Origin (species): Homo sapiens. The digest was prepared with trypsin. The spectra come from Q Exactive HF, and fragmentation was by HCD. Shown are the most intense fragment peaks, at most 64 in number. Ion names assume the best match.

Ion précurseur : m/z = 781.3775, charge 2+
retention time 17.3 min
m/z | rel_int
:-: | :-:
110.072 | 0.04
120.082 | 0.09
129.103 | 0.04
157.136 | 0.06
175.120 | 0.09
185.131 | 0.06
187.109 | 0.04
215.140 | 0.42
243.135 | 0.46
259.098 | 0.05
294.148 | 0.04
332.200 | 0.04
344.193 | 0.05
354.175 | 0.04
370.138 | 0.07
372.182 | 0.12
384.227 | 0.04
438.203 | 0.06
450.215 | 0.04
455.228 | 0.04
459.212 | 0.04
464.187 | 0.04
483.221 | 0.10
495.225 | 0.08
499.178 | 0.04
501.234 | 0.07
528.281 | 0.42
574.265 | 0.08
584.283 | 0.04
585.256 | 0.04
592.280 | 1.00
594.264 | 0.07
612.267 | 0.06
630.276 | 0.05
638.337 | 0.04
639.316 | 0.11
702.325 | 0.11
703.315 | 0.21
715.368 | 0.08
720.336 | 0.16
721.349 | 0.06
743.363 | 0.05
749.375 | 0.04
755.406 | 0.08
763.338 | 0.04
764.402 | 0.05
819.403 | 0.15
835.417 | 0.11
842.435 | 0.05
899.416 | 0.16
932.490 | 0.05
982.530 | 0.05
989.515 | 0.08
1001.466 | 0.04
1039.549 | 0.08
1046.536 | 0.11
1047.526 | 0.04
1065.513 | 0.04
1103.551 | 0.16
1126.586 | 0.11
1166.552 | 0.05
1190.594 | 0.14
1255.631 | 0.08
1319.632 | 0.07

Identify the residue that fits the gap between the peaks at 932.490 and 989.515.
Gap 57.025: glycine (G), residue mass 57.021.

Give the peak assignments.
y2 +M[Oxidation]K at 294.148, y4 +GS at 438.203, y5 +G at 495.225, y6 +P at 592.280, y7 +Q at 720.336, y8 +V at 819.403, y9 +L at 932.490, y10 +G at 989.515, y11 +G at 1046.536, y12 +G at 1103.551, y13 +S at 1190.594, y14 +E at 1319.632, b2 +LE at 243.135, b3 +E at 372.182, b4 +S at 459.212, b7 +GGG at 630.276, b8 +L at 743.363, b9 +V at 842.435, y1-H2O at 129.103, y6-CH4SO at 528.281, y6-H2O at 574.265, y7-H2O at 702.325, y7-NH3 at 703.315, y8-CH4SO at 755.406, y13-CH4SO at 1126.586, y14-CH4SO at 1255.631, b7-H2O at 612.267, a2 at 215.140, a8 at 715.368

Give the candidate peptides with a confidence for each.
LEESGGGLVQPGGSM[Oxidation]K (confident, 99%)